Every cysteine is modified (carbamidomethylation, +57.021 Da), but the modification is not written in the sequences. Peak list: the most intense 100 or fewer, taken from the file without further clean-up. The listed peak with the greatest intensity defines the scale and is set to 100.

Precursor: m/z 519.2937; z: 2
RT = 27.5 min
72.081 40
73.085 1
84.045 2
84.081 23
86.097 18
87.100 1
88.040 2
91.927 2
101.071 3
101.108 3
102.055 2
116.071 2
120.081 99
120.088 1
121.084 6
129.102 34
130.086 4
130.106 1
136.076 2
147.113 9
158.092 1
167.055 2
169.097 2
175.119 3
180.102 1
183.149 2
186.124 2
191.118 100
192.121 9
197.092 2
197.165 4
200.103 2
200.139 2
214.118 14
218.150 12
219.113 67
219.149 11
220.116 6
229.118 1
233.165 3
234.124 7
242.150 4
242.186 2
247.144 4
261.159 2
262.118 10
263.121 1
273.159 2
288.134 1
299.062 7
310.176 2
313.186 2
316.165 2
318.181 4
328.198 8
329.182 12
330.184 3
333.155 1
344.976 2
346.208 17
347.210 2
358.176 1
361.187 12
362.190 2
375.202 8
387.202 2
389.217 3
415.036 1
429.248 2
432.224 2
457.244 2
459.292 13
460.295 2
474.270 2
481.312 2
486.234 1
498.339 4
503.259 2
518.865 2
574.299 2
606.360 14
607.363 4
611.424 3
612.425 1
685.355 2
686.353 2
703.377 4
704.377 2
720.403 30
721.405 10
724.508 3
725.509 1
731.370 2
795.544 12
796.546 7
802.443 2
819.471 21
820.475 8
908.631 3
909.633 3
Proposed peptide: AFVNFIQAK (firm)
Modifications: none | Elemental formula: C50H76N12O12 | Monoisotopic mass: 1036.5706 Da | Bond coverage: 7 of 8 | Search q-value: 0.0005 | Observed mass: 1036.573 Da
Peaks accounted for: 72.081 is imm(V); 73.085 is imm(V) M+1; 84.045 is imm(Q-NH3); 84.081 is imm(K-NH3); 86.097 is imm(L/I); 87.100 is imm(L/I) M+1; 101.071 is imm(Q); 101.108 is imm(K); 120.081 is imm(F); 121.084 is imm(F) M+1; 129.102 is y1-H2O; 130.086 is y1-NH3; 130.106 is y1-H2O M+1; 147.113 is y1; 186.124 is int. VN-CO; 191.118 is a2; 192.121 is a2 M+1; 200.103 is int. QA; 200.139 is y2-H2O; 214.118 is int. VN; 218.150 is y2; 219.113 is b2; 219.149 is int. FV-CO; 220.116 is b2 M+1; 233.165 is int. FI-CO; 234.124 is int. NF-CO; 242.150 is int. IQ; 247.144 is int. FV; 261.159 is int. FI; 262.118 is int. NF; 263.121 is int. NF M+1; 313.186 is int. IQA; 318.181 is b3; 328.198 is y3-H2O; 329.182 is y3-NH3; 330.184 is y3-NH3 M+1; 346.208 is y3; 347.210 is y3 M+1; 361.187 is int. FVN; 362.190 is int. FVN M+1; 375.202 is int. NFI; 389.217 is int. FIQ; 432.224 is b4; 459.292 is y4; 460.295 is y4 M+1; 474.270 is int. VNFI; 503.259 is int. NFIQ; 606.360 is y5; 607.363 is y5 M+1; 703.377 is y6-NH3; 704.377 is y6-NH3 M+1; 720.403 is y6; 721.405 is y6 M+1; 802.443 is y7-NH3; 819.471 is y7; 820.475 is y7 M+1

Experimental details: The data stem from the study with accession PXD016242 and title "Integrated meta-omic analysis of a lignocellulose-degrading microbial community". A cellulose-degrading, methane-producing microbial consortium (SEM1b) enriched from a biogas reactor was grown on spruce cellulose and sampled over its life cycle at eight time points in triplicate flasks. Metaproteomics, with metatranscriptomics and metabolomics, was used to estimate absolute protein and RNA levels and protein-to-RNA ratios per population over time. Sample details: organism: SEM1b microbial consortium (Ruminiclostridium thermocellum, Coprothermobacter proteolyticus, Methanothermobacter thermautotrophicus and others); material: cells from culture; medium: spruce cellulose medium; time: 13 h. The digestion used trypsin. Peptides were fragmented with HCD and the spectra were recorded on Q Exactive.